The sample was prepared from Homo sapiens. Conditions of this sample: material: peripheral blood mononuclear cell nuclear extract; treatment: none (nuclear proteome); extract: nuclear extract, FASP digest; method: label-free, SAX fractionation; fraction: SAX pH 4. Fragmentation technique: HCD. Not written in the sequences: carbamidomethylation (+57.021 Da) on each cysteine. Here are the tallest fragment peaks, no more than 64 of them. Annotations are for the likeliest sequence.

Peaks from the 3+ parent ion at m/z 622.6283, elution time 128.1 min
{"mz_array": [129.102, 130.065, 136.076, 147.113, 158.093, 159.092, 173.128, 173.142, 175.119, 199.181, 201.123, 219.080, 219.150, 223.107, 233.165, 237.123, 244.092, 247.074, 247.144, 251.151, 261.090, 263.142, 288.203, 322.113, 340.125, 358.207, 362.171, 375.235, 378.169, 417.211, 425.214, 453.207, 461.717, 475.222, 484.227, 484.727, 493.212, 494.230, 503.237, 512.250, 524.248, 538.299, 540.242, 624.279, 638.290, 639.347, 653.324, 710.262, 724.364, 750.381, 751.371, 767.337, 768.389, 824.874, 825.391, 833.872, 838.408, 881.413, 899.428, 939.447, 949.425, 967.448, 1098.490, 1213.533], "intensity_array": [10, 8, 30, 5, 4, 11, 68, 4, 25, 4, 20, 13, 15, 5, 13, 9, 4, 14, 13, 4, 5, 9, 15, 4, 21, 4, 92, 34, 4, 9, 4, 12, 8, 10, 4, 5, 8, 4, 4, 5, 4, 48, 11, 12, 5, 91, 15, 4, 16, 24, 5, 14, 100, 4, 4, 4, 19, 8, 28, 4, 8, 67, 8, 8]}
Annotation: 175.119 = y1+ +R, 288.203 = y2+ +L, 375.235 = y3+ +S, 538.299 = y4+ +Y, 639.347 = y5+ +T, 768.389 = y6+ +E, 899.428 = y7+ +M, 201.123 = b2+ +SL, 540.242 = b5+ +SDH, 653.324 = b6+ +L, 724.364 = b7+ +A, 838.408 = b8+ +N, 967.448 = b9+ +E, 484.227 = b9++, 1098.490 = b10+ +M, 158.093 = y1-NH3+, 358.207 = y3-NH3+, 750.381 = y6-H2O+, 881.413 = y7-H2O+, 824.874 = y14-NH3++, 475.222 = b9-H2O++, 173.128 = a2+, 512.250 = a5+, 244.092 = internal-NE, 251.151 = internal-HL, 261.090 = internal-EM, 322.113 = internal-SDH-H2O, 340.125 = internal-SDH, 453.207 = internal-LSDH, 136.076 = imm(Y), 484.727 = b9++ isotope
Candidate sequences:
1) SLSDHLANEMETYSLR - 99%
Mods: none
Monoisotopic mass: 1864.8625 Da
Precursor mass error: +0.3 ppm
Matched intensity: 68%
Backbone bonds with an ion: 12 of 15
From protein: BTB/POZ domain-containing protein KCTD18 (KCTD18, Q6PI47)
Position in protein: 102-117
Order not fixed by the main ion series: S1-L2, S3-H5